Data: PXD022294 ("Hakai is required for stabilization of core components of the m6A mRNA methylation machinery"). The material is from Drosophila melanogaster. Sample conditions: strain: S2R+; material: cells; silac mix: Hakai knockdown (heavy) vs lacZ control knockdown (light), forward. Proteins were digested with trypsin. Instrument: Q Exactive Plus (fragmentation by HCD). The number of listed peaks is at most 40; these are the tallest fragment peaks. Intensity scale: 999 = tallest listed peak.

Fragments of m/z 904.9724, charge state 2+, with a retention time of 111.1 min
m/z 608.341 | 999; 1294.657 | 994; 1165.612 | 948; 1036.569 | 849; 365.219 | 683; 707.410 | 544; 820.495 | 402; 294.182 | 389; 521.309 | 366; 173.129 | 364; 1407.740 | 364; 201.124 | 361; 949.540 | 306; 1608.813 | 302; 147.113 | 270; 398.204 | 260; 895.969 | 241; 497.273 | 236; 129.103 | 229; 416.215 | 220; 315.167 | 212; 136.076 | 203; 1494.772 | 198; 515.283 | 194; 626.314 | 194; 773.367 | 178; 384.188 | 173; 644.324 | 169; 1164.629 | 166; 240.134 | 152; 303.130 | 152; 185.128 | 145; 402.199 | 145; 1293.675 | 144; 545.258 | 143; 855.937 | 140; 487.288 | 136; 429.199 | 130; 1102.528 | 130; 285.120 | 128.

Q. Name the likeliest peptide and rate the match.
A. VTGGSLEESQ(deam)LVSGVAFK, 99%

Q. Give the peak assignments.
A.
* 129.103 = y1-H2O
* 147.113 = y1
* 173.129 = a2
* 201.124 = b2
* 240.134 = b3-H2O
* 294.182 = y2
* 303.130 = int(TGGS)
* 315.167 = b4
* 365.219 = y3
* 384.188 = b5-H2O
* 402.199 = b5
* 487.288 = a6
* 497.273 = b6-H2O
* 515.283 = b6
* 521.309 = y5
* 608.341 = y6
* 626.314 = b7-H2O
* 644.324 = b7
* 707.410 = y7
* 773.367 = b8
* 820.495 = y8
* 895.969 = precursor-H2O^2+
* 949.540 = y9
* 1036.569 = y10
* 1102.528 = b11
* 1165.612 = y11
* 1294.657 = y12
* 1407.740 = y13
* 1494.772 = y14
* 1608.813 = y16

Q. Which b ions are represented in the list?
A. b2, b4, b5, b6, b7, b8 and b11.

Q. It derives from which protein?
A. T-complex protein 1 subunit eta (CCT7, Q9VHL2), residues 199 to 216.

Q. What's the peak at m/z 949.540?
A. That's y9 at m/z 949.540, in other words the last 9 residues (QLVSGVAFK), charge 1+.

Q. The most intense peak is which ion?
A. The signal at m/z 608.341 is annotated y6: the last 6 residues (SGVAFK), charge 1+.